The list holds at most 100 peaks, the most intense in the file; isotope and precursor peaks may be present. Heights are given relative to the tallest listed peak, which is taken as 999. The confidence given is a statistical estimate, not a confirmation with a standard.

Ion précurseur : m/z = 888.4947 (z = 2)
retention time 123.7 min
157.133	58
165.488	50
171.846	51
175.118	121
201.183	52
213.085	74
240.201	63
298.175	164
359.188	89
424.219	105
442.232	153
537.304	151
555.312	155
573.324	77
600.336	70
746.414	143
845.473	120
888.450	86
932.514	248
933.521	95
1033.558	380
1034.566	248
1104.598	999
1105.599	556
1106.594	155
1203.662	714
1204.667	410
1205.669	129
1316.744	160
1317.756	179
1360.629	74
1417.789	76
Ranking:
#1 SGLTTLVATSVNSVTGIR (almost certain, 99%)
Modified residues: none; Chemical formula: C75H134N22O27; Calculated mass: 1774.9789 Da; Error: -2.3 ppm; Organism: Homo sapiens; Order not shown by the fragments: S1-T4, N12-I17
Peak assignments: 175.12 y1 | 359.19 b4 | 442.23 b5-H2O | 555.31 b6-H2O | 573.32 b6 | 746.41 y7 | 845.47 y8 | 932.51 y9 | 933.52 y9 isotope | 1033.56 y10 | 1034.57 y10 isotope | 1104.60 y11 | 1105.60 y11 isotope | 1106.59 y11 2nd isotope | 1203.66 y12 | 1204.67 y12 isotope | 1205.67 y12 2nd isotope | 1316.74 y13 | 1317.76 y13 isotope | 1417.79 y14

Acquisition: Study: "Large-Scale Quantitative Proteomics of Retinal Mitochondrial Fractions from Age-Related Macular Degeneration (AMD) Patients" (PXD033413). The sample derives from Homo sapiens. The sample: material: retinal pigment epithelium, organelle-enriched fraction; clinical group: early AMD (Minnesota Grading System stage 2). Proteins were proteolysed with trypsin. The data come from Orbitrap Fusion Lumos.